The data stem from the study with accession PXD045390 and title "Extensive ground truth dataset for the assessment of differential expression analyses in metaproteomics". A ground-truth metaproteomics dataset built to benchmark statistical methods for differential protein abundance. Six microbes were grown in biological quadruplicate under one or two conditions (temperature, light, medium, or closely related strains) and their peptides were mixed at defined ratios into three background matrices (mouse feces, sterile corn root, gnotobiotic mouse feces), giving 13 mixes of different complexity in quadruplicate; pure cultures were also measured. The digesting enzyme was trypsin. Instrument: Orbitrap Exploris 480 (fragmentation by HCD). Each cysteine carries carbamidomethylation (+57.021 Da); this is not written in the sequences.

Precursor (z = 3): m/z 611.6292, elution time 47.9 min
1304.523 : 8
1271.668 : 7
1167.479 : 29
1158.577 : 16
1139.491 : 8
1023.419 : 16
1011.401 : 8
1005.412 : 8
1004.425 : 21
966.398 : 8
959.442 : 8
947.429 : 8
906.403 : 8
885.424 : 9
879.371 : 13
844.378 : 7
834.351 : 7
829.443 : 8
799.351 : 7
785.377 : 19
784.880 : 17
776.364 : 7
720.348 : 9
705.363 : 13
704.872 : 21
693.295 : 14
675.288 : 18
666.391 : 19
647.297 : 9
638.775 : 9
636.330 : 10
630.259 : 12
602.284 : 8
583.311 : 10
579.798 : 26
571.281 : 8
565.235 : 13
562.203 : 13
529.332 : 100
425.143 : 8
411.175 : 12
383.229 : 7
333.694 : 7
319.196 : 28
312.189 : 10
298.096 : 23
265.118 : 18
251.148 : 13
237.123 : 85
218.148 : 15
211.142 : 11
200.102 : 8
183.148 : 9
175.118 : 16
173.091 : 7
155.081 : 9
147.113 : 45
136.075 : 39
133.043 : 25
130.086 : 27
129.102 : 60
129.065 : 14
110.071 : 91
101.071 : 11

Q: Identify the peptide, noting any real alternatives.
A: TYCHLGTGNYHPITAK, 0.99

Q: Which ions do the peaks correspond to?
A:
- y1, 147.11
- y2, 218.15
- y3, 319.20
- y5, 529.33
- y6, 666.39
- y6^2+, 333.69
- y7, 829.44
- y11, 1158.58
- y11^2+, 579.80
- y12, 1271.67
- y12^2+, 636.33
- y13^2+, 704.87
- y14^2+, 784.88
- b2, 265.12
- b3, 425.14
- b4, 562.20
- b5, 675.29
- b9, 1004.43
- b10, 1167.48
- b11, 1304.52
- y1-H2O, 129.10
- y1-NH3, 130.09
- y11-NH3^2+, 571.28
- y14-NH3^2+, 776.36
- b14-H2O^2+, 799.35
- a2, 237.12
- a5, 647.30
- a10, 1139.49
- int(TA-H2O), 155.08
- int(TA), 173.09
- int(PI-CO), 183.15
- int(PI), 211.14
- int(HL), 251.15
- int(CH), 298.10
- int(PIT), 312.19
- int(PITA), 383.23
- int(CHL), 411.18
- immonium H, 110.07
- immonium C(cam), 133.04
- immonium Y, 136.08
- y14^2+ isotope, 785.38

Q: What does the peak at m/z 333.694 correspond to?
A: m/z 333.694 is y6^2+: the last 6 residues (HPITAK), charge 2+.

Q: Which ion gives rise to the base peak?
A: The peak at m/z 529.332 belongs to y5, i.e. the last 5 residues (PITAK), charge 1+.

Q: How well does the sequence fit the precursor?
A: Expected m/z 611.6298; deviation -1.0 ppm.

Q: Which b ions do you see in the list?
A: b2, b3, b4, b5, b9, b10 and b11.